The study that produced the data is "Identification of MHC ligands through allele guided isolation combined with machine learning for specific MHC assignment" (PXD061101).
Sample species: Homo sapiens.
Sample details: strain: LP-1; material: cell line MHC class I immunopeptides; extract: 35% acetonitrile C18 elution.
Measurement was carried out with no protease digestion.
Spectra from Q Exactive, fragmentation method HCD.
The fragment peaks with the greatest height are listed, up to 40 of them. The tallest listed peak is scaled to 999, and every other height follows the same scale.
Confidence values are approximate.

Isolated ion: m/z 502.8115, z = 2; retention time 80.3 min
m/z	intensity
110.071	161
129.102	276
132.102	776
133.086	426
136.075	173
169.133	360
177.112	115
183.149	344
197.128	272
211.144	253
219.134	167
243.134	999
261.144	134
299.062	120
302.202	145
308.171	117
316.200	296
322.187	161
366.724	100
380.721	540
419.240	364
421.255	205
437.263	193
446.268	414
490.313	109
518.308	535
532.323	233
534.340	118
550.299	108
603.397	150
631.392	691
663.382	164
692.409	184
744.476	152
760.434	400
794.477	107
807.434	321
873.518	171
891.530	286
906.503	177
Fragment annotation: {"y1 +L": 132.102, "y2 +E": 261.144, "y7": 794.477, "y8 +P": 891.530, "y8++": 446.268, "b2 +LP": 211.144, "b5 +LAH": 532.323, "b6 +V": 631.392, "b6++": 316.200, "b7 +L": 744.476, "b8 +E": 873.518, "b8++": 437.263, "y2-H2O": 243.134, "y6-H2O": 663.382, "a2": 183.149, "a6": 603.397, "AHV internal": 308.171, "LAH internal": 322.187, "PLAH internal": 419.240, "LAHV internal": 421.255, "PLAHV internal": 518.308, "immonium H": 110.071}
Putative peptide: LPLAHVLEL
Probability correct: 99%
Formula: C48H81N11O12
Calculated monoisotopic mass: 1003.6066 Da
Precursor mass error: +1.8 ppm
Bonds covered: 6 of 8
Precursor neutral mass: 1003.608 Da
Residues the ladder does not order: L3-H5